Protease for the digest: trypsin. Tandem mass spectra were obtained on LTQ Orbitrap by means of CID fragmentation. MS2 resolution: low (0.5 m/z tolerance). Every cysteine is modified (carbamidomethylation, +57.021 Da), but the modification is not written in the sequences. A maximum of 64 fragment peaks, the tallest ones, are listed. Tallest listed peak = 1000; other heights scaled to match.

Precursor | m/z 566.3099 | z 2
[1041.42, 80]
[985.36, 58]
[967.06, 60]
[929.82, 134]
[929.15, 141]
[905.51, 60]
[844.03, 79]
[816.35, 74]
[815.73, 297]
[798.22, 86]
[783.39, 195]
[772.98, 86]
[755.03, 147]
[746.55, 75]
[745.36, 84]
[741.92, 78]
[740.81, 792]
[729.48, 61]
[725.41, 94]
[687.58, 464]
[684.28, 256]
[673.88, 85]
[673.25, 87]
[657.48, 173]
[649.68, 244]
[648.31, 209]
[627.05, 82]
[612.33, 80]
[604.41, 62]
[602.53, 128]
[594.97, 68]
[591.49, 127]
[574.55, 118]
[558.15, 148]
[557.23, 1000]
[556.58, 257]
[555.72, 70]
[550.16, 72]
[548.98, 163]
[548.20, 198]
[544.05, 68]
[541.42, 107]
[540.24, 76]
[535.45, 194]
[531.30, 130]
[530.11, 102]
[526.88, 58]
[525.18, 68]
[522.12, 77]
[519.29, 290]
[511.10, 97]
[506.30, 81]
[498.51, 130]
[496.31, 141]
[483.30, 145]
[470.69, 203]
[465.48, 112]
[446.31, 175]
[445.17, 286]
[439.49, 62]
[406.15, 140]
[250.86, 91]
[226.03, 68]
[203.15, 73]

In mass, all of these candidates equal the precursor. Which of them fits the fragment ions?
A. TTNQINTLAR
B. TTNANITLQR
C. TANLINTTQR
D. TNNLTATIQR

Option A: TTNQINTLAR. Number of matched b and y ions: 9 for A, 4 for B, 1 for C and 1 for D.

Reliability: 0.98
Peak labels: 203.15 -> b2, 445.17 -> b4, 465.48 -> y8(2+), 540.24 -> b5-H2O, 541.42 -> b5-NH3, 557.23 -> prec-H2O(2+), 574.55 -> y5, 687.58 -> y6, 815.73 -> y7